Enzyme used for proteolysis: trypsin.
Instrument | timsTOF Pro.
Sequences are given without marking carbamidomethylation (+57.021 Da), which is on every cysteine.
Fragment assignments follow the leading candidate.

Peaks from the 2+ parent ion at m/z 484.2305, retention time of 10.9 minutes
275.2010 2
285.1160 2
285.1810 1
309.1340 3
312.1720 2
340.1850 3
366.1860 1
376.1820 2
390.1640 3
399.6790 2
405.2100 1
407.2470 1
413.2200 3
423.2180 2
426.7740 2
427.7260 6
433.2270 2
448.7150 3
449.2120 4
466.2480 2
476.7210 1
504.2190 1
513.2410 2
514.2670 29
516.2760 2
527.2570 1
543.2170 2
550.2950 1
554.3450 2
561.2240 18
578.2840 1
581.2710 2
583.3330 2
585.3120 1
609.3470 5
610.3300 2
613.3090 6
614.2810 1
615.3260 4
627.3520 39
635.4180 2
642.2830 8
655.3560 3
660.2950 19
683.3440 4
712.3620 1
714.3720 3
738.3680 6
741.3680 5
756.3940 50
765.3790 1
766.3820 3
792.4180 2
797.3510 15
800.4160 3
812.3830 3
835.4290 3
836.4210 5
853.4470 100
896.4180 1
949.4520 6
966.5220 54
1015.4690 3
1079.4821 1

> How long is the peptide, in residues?
Residue count: 8.

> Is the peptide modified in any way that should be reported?
No, nothing to report.

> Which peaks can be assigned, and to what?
[(285.1160, "y(2)"), (561.2240, "y(4)"), (660.2950, "y(5)"), (797.3510, "y(6)"), (896.4180, "y(7)"), (448.7150, "y(7)^2+"), (683.3440, "b(6)"), (812.3830, "b(7)"), (543.2170, "y(4)-18"), (642.2830, "y(5)-18")]

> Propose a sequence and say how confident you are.
AVHVFEEH (99%)